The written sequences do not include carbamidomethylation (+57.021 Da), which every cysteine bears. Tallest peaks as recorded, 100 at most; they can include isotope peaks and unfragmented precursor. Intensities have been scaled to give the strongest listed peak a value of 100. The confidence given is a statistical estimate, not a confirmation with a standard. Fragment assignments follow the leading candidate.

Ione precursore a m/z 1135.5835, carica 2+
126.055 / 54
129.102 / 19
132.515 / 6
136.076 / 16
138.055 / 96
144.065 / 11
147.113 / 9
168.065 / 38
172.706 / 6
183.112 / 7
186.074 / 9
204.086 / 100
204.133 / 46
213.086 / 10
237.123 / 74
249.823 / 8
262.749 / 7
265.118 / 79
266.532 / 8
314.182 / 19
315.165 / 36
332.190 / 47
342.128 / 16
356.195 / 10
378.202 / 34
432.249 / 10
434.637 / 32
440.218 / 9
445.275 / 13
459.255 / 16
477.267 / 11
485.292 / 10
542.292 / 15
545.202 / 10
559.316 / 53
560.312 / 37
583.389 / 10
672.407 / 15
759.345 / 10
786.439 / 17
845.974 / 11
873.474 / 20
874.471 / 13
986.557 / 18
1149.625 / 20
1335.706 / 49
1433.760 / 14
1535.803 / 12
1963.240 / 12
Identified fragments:
y1 +K 147.11
y2 +G 204.13
y3 +Q 332.19
y4 +L 445.28
y5 +N 559.32
y6 +I 672.41
y7 +N 786.44
y8 +S 873.47
y9 +L 986.56
y10 +Y 1149.63
y13 +VGQ 1433.76
b2 +TY 265.12
b3 +I 378.20
b4 +V 477.27
y1-H2O 129.10
y3-H2O 314.18
y3-NH3 315.17
y5-NH3 542.29
b4-H2O 459.26
a2 237.12
imm. Y 136.08
y8 isotope 874.47
Possible peptides:
* TYIVEETVGQYLSNINLQGK selected as M+1: 80%
* TYIVEETVGQ(+0.98)YLSNINLQGK: 10%
The 1 Da shift has two readings: isotope or deamidation.
From protein: Protein odr-4 homolog (ODR4, Q5SWX8)
Protein positions: 4-23
Measured neutral mass: 2269.152 Da (M+1 peak)

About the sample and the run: The sample was taken from Homo sapiens. Digested with trypsin. The peptide ions were fragmented by HCD.